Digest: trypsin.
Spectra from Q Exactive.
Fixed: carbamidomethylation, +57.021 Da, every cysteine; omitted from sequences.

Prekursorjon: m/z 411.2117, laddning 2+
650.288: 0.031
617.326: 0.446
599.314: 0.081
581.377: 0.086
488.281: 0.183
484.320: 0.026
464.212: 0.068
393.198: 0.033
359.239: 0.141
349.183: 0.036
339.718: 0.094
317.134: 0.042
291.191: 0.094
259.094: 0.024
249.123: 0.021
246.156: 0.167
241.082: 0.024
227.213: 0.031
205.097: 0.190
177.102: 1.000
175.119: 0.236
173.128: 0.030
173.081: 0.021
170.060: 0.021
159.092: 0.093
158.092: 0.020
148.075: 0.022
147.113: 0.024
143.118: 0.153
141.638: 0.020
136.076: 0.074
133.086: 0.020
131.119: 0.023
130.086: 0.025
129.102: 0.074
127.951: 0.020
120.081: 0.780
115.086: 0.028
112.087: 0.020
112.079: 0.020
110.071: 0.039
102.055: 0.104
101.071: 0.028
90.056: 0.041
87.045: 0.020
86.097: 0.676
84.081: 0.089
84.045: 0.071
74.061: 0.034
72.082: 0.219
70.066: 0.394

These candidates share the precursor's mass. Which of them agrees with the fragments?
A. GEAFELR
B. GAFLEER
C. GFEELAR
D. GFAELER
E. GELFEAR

C = GFEELAR. A count of matched b and y ions gives 1 for A, 1 for B, 6 for C, 3 for D and 2 for E.

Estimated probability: 99%
Explained peaks:
* 175.119 = y1
* 246.156 = y2
* 359.239 = y3
* 488.281 = y4
* 617.326 = y5
* 205.097 = b2
* 158.092 = y1-NH3
* 599.314 = y5-H2O
* 177.102 = a2
* 241.082 = internal EE-H2O
* 259.094 = internal EE
* 84.045 = imm. E-H2O
* 86.097 = imm. L/I
* 102.055 = imm. E
* 112.087 = imm. R-NH3
* 120.081 = imm. F